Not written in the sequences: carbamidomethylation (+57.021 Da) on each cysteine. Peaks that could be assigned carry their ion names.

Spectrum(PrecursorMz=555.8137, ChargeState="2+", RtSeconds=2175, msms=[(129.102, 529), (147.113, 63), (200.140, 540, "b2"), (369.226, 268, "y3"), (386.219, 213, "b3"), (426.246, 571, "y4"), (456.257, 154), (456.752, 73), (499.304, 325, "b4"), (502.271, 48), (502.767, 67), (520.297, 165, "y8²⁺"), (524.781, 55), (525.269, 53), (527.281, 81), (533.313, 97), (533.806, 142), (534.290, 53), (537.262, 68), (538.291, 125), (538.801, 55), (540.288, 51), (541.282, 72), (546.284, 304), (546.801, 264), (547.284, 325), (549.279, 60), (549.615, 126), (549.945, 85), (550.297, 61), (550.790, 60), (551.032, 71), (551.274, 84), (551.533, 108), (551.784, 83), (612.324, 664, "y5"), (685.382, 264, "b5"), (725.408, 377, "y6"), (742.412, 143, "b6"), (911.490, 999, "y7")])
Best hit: AKWLWGPPR
Confidence in the match: 0.99
Next best: none found
Chemical formula: C55H79N15O10; Calculated monoisotopic mass: 1109.6134 Da; Explained intensity: 57%; Backbone bonds with an ion: 6 of 8

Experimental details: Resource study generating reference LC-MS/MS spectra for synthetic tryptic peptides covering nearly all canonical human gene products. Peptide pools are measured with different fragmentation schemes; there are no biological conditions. Fragment ions were generated by HCD. Source: synthetic peptides.